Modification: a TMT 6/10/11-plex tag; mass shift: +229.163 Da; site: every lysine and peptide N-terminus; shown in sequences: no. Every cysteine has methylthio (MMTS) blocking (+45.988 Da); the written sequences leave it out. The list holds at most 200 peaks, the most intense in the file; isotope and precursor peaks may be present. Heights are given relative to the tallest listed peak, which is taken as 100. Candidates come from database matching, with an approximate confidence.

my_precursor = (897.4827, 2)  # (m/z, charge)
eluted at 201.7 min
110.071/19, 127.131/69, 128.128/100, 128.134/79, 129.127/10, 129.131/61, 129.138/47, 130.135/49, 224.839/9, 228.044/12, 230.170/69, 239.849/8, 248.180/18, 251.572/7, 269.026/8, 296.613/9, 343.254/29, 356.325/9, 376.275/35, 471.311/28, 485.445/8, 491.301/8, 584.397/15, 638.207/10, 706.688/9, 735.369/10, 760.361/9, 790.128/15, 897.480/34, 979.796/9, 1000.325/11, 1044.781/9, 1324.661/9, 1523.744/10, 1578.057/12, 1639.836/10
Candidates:
- LQIQCVVEDDK (prob. 0.99)
PTMs: only the fixed ones | Chemical formula: C71[13C]8H134N16[15N]2O24S2 | Monoisotopic mass: 1792.9469 Da | Intensity explained: 75% | Cleavages seen: 6 of 10 | Residues whose order the peaks leave open: Q4-V7, E8-D9
Fragment matches:
  127.131 reporter ion
  128.128 reporter ion
  128.134 reporter ion
  129.127 reporter ion
  129.131 reporter ion
  129.138 reporter ion
  130.135 reporter ion
  230.170 tag ion
  343.254 b1
  376.275 y1
  471.311 b2
  491.301 y2
  584.397 b3
  735.369 y4
  897.480 precursor(2+)

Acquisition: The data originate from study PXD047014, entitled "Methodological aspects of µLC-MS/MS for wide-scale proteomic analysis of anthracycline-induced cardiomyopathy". Species sampled: Oryctolagus cuniculus. Sample details: strain: New Zealand White; material: left ventricular myocardium; tmt channels: daunorubicin-treated and saline control, 3 animals each. The digest was prepared with trypsin. The instrument in this experiment was Q Exactive; ions were fragmented by HCD.